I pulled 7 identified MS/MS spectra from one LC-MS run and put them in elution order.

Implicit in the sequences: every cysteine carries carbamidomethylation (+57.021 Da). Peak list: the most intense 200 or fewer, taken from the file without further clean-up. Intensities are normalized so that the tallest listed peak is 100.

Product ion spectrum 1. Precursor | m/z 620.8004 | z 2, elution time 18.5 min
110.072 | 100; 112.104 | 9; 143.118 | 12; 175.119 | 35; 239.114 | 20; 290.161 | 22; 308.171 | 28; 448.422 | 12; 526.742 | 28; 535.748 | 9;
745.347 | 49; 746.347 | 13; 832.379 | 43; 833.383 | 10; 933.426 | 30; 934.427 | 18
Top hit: AVHTSPSPSSDR
Reliability: 90%
Calculated mass: 1239.5844 Da | Neutral mass: 1239.586 Da | Cleavage: one end was not made by the enzyme
Ions assigned: 110.072 imm H | 143.118 a2+ | 175.119 y1+ | 239.114 internal-HT | 290.161 b3-H2O+ | 308.171 b3+ | 526.742 y10-H2O++ | 535.748 y10++ | 745.347 y7+ | 746.347 y7+ isotope | 832.379 y8+ | 833.383 y8+ isotope | 933.426 y9+ | 934.427 y9+ isotope

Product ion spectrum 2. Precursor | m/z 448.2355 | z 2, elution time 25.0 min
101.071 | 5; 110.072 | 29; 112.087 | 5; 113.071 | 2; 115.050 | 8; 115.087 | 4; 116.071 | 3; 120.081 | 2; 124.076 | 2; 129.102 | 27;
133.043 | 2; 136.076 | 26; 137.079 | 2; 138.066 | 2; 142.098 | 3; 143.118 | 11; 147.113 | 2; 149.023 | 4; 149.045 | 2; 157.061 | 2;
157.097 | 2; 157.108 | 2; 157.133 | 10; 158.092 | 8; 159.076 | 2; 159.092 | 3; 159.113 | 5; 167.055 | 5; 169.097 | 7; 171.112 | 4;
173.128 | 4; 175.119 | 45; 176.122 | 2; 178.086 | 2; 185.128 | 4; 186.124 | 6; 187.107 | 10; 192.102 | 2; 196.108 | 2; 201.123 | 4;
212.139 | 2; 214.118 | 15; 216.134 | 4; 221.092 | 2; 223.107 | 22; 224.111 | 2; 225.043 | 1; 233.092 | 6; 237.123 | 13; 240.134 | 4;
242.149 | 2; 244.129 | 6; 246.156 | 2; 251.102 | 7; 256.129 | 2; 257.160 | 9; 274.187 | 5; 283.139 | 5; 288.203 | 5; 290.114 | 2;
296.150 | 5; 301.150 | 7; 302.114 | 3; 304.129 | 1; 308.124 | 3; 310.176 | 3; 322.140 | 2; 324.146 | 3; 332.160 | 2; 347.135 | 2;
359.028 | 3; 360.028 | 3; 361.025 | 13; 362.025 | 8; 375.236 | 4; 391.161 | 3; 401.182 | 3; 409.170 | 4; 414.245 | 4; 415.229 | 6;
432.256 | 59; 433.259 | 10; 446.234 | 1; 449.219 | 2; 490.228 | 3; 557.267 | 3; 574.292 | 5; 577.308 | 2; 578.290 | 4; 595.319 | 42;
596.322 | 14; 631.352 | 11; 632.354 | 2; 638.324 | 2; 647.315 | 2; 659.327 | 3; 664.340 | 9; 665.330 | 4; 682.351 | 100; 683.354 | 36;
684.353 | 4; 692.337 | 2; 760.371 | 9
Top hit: GGVSYGTVR
Reliability: 99%
Calculated mass: 894.4559 Da | Neutral mass: 894.456 Da | Cleavage: one end was not made by the enzyme
Ions assigned: 112.087 imm R-NH3 | 115.050 b2+ | 129.102 internal-GV-CO | 136.076 imm Y | 137.079 imm Y isotope | 157.097 internal-GV | 157.108 y1-H2O+ | 158.092 y1-NH3+ | 159.076 internal-GT | 159.113 internal-VS-CO | 169.097 internal-VS-H2O | 173.128 internal-TV-CO | 175.119 y1+ | 176.122 y1+ isotope | 186.124 a3+ | 187.107 internal-VS | 196.108 b3-H2O+ | 201.123 internal-TV | 214.118 b3+ | 221.092 internal-YG | 223.107 internal-SY-CO | 224.111 internal-SY-CO isotope | 233.092 internal-SY-H2O | 244.129 internal-GVS | 251.102 internal-SY | 257.160 y2-NH3+ | 274.187 y2+ | 283.139 b4-H2O+ | 290.114 internal-SYG-H2O | 301.150 b4+ | 304.129 internal-YGT-H2O | 308.124 internal-SYG | 322.140 internal-YGT | 375.236 y3+ | 409.170 internal-SYGT | 414.245 y4-H2O+ | 415.229 y4-NH3+ | 432.256 y4+ | 433.259 y4+ isotope | 577.308 y5-H2O+ | 578.290 y5-NH3+ | 595.319 y5+ | 596.322 y5+ isotope | 664.340 y6-H2O+ | 665.330 y6-NH3+ | 682.351 y6+ | 683.354 y6+ isotope | 684.353 y6+ 2nd isotope

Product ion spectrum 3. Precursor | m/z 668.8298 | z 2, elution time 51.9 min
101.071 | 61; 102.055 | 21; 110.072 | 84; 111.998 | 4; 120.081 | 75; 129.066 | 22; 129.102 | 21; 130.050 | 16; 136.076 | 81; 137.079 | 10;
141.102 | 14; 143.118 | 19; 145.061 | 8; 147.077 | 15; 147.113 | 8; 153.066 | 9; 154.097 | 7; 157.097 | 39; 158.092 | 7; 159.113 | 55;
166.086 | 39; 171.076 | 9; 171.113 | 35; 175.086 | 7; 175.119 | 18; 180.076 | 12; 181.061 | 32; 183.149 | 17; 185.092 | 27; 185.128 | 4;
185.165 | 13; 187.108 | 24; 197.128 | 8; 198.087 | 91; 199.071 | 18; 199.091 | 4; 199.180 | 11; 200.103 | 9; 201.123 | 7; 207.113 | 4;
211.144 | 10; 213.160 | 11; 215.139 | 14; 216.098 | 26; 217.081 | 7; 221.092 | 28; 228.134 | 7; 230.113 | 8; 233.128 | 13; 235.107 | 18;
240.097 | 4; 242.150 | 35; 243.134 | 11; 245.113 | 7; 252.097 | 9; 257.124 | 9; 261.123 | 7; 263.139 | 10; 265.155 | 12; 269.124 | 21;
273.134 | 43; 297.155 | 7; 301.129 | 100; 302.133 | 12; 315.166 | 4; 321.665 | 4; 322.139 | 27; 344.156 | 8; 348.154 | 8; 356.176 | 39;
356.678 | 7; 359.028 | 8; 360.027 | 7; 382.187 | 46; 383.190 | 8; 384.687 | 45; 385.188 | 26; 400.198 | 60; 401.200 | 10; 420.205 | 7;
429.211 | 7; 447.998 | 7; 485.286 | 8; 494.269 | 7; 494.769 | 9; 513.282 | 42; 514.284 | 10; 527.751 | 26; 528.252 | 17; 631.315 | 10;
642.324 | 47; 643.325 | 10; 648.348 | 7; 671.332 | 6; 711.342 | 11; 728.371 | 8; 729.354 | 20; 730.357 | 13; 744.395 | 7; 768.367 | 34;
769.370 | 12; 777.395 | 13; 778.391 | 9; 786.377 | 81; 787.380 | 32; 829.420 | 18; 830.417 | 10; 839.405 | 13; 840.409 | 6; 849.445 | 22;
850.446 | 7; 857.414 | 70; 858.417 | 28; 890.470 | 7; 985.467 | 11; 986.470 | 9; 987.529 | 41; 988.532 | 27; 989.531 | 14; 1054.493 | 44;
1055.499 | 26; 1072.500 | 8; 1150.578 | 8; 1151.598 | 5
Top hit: HYVLESGAQSVF
Reliability: 99%
Calculated mass: 1335.6459 Da | Neutral mass: 1335.645 Da | Cleavage: one end was not made by the enzyme
Ions assigned: 101.071 imm Q | 102.055 imm E | 110.072 imm H | 120.081 imm F | 129.066 internal-GA | 136.076 imm Y | 137.079 imm Y isotope | 145.061 internal-SG | 159.113 internal-SV-CO | 166.086 y1+ | 185.165 internal-VL-CO | 187.108 internal-SV | 198.087 internal-QS-H2O | 199.071 internal-ES-H2O | 199.091 internal-QS-H2O isotope | 200.103 internal-AQ | 213.160 internal-VL | 215.139 internal-LE-CO | 216.098 internal-QS | 217.081 internal-ES | 243.134 internal-LE | 257.124 internal-GAQ | 263.139 internal-YV | 265.155 y2+ | 273.134 a2+ | 297.155 internal-QSV-H2O | 301.129 b2+ | 302.133 b2+ isotope | 315.166 internal-QSV | 344.156 internal-SGAQ | 356.176 b6-H2O++ | 356.678 b6-H2O++ isotope | 382.187 b3-H2O+ | 383.190 b3-H2O+ isotope | 384.687 b7-H2O++ | 385.188 b7-H2O++ isotope | 400.198 b3+ | 401.200 b3+ isotope | 420.205 b8-H2O++ | 429.211 b8++ | 485.286 a4+ | 513.282 b4+ | 514.284 b4+ isotope | 527.751 b10-H2O++ | 528.252 b10-H2O++ isotope | 642.324 b5+ | 643.325 b5+ isotope | 711.342 b6-H2O+ | 729.354 b6+ | 730.357 b6+ isotope | 768.367 b7-H2O+ | 769.370 b7-H2O+ isotope | 786.377 b7+ | 787.380 b7+ isotope | 829.420 a8+ | 830.417 a8+ isotope | 839.405 b8-H2O+ | 840.409 b8-H2O+ isotope | 857.414 b8+ | 858.417 b8+ isotope | 985.467 b9+ | 986.470 b9+ isotope | 1054.493 b10-H2O+ | 1055.499 b10-H2O+ isotope | 1072.500 b10+

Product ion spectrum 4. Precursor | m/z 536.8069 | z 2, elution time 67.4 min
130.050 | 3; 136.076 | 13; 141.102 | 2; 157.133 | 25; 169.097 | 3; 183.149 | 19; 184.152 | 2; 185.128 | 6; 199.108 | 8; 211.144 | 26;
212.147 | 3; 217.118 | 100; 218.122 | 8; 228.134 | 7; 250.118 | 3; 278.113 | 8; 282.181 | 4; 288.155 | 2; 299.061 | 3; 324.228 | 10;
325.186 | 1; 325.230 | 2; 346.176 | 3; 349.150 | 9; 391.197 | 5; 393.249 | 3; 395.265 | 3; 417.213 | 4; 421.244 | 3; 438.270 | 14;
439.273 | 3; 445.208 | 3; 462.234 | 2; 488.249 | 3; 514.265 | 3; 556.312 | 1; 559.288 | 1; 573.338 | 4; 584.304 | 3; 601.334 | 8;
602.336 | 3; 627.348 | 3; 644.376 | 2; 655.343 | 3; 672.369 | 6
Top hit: ALPLLNYAPT
Reliability: 99%
Calculated mass: 1071.5964 Da | Protein's organism: Synechococcus elongatus | Neutral mass: 1071.599 Da | Cleavage: one end was not made by the enzyme
Ions assigned: 136.076 imm Y | 141.102 internal-AP-CO | 157.133 a2+ | 169.097 internal-AP | 183.149 internal-LP-CO | 184.152 internal-LP-CO isotope | 185.128 b2+ | 199.108 y2-H2O+ | 211.144 internal-LP | 212.147 internal-LP isotope | 217.118 y2+ | 218.122 y2+ isotope | 228.134 internal-LN | 250.118 internal-NY-CO | 278.113 internal-NY | 282.181 b3+ | 288.155 y3+ | 324.228 internal-LPL | 325.230 internal-LPL isotope | 349.150 internal-NYA | 391.197 internal-LNY | 395.265 b4+ | 438.270 internal-PLLN | 439.273 internal-PLLN isotope | 462.234 internal-LNYA | 601.334 internal-PLLNY | 602.336 internal-PLLNY isotope | 672.369 internal-PLLNYA

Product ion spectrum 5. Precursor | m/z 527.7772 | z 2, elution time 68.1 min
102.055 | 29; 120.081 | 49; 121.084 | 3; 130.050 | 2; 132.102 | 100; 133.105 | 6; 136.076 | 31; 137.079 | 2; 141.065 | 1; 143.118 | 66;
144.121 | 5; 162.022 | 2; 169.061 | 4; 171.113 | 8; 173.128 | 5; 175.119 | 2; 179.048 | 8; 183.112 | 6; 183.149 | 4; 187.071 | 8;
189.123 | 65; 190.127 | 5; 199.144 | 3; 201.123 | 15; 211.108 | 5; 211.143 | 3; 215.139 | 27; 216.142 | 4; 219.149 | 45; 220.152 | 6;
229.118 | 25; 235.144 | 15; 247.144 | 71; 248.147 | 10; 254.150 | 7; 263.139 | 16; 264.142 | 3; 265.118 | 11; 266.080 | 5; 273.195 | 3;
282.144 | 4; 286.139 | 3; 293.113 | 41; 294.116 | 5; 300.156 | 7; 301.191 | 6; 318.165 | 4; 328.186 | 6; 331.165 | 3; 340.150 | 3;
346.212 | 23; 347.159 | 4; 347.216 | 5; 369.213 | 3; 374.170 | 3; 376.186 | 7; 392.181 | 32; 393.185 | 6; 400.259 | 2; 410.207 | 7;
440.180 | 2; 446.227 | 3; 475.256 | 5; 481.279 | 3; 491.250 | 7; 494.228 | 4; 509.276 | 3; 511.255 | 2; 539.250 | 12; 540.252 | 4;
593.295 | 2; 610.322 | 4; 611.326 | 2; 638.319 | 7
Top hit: VFVYEVEGL
Reliability: 99%
Calculated mass: 1053.5383 Da | Protein's organism: Synechococcus elongatus | Neutral mass: 1053.540 Da | Cleavage: one end was not made by the enzyme
Ions assigned: 102.055 imm E | 120.081 imm F | 121.084 imm F isotope | 132.102 y1+ | 133.105 y1+ isotope | 136.076 imm Y | 137.079 imm Y isotope | 169.061 internal-EG-H2O | 171.113 y2-H2O+ | 187.071 internal-EG | 189.123 y2+ | 190.127 y2+ isotope | 201.123 internal-EV-CO | 211.108 internal-EV-H2O | 219.149 a2+ | 220.152 a2+ isotope | 229.118 internal-EV | 235.144 internal-VY-CO | 247.144 b2+ | 248.147 b2+ isotope | 263.139 internal-VY | 264.142 internal-VY isotope | 265.118 internal-YE-CO | 286.139 internal-VEG | 293.113 internal-YE | 294.116 internal-YE isotope | 300.156 y3-H2O+ | 318.165 y3+ | 346.212 b3+ | 347.216 b3+ isotope | 374.170 internal-VYE-H2O | 392.181 internal-VYE | 393.185 internal-VYE isotope | 410.207 internal-FVY | 481.279 a4+ | 491.250 internal-VYEV | 509.276 b4+ | 539.250 internal-FVYE | 540.252 internal-FVYE isotope | 610.322 a5+ | 611.326 a5+ isotope | 638.319 b5+

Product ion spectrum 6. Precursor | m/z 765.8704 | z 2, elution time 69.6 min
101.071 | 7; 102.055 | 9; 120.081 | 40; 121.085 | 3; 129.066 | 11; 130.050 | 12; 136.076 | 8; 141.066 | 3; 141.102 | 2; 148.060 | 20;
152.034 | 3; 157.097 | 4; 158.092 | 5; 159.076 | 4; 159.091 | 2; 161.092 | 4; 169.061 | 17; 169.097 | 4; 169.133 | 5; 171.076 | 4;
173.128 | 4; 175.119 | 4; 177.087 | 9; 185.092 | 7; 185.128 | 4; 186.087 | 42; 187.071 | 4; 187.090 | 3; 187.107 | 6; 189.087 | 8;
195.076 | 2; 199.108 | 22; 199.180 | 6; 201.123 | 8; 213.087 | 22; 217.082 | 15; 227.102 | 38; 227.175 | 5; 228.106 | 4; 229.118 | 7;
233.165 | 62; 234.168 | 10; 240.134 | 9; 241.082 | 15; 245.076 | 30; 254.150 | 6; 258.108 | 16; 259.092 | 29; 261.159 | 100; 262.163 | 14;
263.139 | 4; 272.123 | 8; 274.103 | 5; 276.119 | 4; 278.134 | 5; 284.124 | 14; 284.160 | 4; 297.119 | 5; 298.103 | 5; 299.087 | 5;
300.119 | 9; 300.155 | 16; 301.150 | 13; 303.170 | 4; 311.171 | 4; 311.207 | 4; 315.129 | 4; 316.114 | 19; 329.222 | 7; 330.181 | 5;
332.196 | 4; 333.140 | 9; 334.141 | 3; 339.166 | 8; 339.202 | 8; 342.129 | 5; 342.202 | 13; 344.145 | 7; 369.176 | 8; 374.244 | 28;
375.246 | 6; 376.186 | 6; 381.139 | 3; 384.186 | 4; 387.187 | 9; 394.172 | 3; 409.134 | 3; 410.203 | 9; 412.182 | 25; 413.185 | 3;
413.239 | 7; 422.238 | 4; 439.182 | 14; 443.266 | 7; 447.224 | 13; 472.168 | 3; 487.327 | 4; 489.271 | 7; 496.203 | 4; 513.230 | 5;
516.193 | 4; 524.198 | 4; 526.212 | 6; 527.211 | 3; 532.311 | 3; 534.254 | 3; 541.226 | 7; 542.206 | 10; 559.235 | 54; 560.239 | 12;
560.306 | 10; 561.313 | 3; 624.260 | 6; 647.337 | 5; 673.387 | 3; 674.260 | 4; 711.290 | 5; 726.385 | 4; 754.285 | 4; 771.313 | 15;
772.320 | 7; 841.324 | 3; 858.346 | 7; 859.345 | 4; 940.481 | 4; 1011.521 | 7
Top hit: LFILDASPDPEGQE
Reliability: 99%
Calculated mass: 1529.7250 Da | Protein's organism: Synechococcus elongatus | Neutral mass: 1529.726 Da | Cleavage: one end was not made by the enzyme
Ions assigned: 101.071 imm Q | 102.055 imm E | 120.081 imm F | 121.085 imm F isotope | 130.050 y1-H2O+ | 148.060 y1+ | 233.165 a2+ | 234.168 a2+ isotope | 258.108 y2-H2O+ | 259.092 y2-NH3+ | 261.159 b2+ | 262.163 b2+ isotope | 274.103 internal-DAS | 276.119 y2+ | 284.124 internal-PEG | 300.119 internal-SPD | 300.155 internal-LDA | 315.129 y3-H2O+ | 316.114 y3-NH3+ | 333.140 y3+ | 334.141 y3+ isotope | 342.129 internal-DPE | 342.202 internal-ILD | 374.244 b3+ | 375.246 b3+ isotope | 387.187 internal-LDAS | 412.182 internal-PEGQ | 413.185 internal-PEGQ isotope | 413.239 internal-ILDA | 439.182 internal-PDPE | 487.327 b4+ | 489.271 internal-FILD | 496.203 internal-PDPEG | 541.226 y5-H2O+ | 542.206 y5-NH3+ | 559.235 y5+ | 560.239 y5+ isotope | 624.260 internal-PDPEGQ | 673.387 b6+ | 674.260 y6+ | 754.285 y7-NH3+ | 771.313 y7+ | 772.320 y7+ isotope | 841.324 y8-NH3+ | 858.346 y8+ | 859.345 y8+ isotope

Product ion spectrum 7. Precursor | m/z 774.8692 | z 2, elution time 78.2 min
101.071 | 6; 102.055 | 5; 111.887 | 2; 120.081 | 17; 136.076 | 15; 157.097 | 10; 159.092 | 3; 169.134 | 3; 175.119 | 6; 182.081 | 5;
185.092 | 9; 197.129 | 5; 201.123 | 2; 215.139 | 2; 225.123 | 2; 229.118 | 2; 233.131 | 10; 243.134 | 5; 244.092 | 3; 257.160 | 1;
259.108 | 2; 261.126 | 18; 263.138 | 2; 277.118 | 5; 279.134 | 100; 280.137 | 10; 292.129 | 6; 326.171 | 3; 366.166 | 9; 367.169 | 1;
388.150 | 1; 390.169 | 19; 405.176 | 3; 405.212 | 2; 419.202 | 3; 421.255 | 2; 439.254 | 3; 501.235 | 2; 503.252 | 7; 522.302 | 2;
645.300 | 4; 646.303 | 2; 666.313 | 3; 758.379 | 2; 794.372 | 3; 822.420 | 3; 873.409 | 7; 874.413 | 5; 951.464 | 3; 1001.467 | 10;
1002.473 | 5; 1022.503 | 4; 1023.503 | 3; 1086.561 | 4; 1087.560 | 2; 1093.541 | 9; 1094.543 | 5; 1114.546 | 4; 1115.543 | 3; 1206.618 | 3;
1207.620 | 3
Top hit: M(+15.99)LELYQFELSPY
Reliability: 99%
Calculated mass: 1547.7218 Da | Protein's organism: Synechococcus elongatus | Neutral mass: 1547.724 Da | Cleavage: one end was not made by the enzyme
Ions assigned: 101.071 imm Q | 102.055 imm E | 120.081 imm F | 136.076 imm Y | 157.097 internal-SP-CO | 182.081 y1+ | 185.092 internal-SP | 197.129 b2-CH4SO+ | 201.123 internal-LS | 215.139 internal-LE-CO | 225.123 internal-LE-H2O | 233.131 a2+ | 243.134 internal-LE | 259.108 internal-FE-H2O | 261.126 b2+ | 277.118 internal-FE | 279.134 y2+ | 280.137 y2+ isotope | 292.129 internal-YQ | 326.171 b3-CH4SO+ | 366.166 y3+ | 367.169 y3+ isotope | 390.169 b3+ | 405.176 internal-QFE | 405.212 internal-LYQ | 439.254 b4-CH4SO+ | 503.252 b4+ | 666.313 b5+ | 794.372 b6+

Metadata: Sample organism: Synechococcus elongatus PCC 7942 = FACHB-805. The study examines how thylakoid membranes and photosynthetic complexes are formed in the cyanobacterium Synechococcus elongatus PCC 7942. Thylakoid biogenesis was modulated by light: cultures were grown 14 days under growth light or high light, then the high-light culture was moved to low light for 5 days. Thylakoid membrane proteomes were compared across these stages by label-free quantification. Isolated thylakoid membranes digested in-solution with trypsin (Rapigest, ammonium bicarbonate), C18 StageTip desalting; nanoLC-MS/MS on a Q Exactive in data-dependent top-10 mode; label-free quantification in Progenesis QI. Recorded for this sample: strain: PCC 7942; material: isolated thylakoid membranes; genotype: wild type; medium: BG11; treatment: growth light (40 µmol photons m-2 s-1); time: 14 days. Digestion of the proteins employed trypsin. The experiment used Q Exactive as its mass spectrometer.